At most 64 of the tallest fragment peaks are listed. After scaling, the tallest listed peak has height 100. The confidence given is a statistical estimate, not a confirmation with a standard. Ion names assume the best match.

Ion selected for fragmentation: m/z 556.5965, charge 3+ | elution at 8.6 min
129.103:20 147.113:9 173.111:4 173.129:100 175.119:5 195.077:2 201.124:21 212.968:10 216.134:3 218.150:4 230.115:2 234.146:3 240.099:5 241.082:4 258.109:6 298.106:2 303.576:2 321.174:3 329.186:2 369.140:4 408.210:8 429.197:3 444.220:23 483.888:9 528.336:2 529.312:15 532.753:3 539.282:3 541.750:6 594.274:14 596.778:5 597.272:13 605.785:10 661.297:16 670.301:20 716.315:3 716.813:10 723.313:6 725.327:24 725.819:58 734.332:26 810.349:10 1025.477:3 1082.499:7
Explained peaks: 129.10 y1-H2O, 147.11 y1, 173.13 a2, 201.12 b2, 216.13 y2-H2O, 230.12 internal QE-CO, 234.15 y2, 240.10 internal QE-H2O, 258.11 internal QE, 321.17 y3, 329.19 b3, 408.21 y4, 532.75 y11-H2O++, 541.75 y11++, 594.27 y6, 596.78 y12-H2O++, 597.27 y12-NH3++, 605.79 y12++, 661.30 y13-H2O++, 670.30 y13++, 723.31 y7, 725.33 y14-H2O++, 725.82 y14-NH3++, 734.33 y14++, 810.35 y8, 1025.48 y10, 1082.50 y11
Likeliest peptide: SLQEQGSKSEGESSSK (prob. 0.99)
Mods: none
Molecular formula: C65H110N20O31
Monoisotopic mass: 1666.7646 Da
Mass error: +1.8 ppm
Explained intensity: 79%
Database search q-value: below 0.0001
Observed mass: 1666.768 Da

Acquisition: Taxon: Bos taurus. Sample conditions: strain: German Holstein; material: kidney cortex and medulla; medium: total mixed ration, 15% crude protein. Protease used: trypsin. For these measurements the instrument was Q Exactive HF.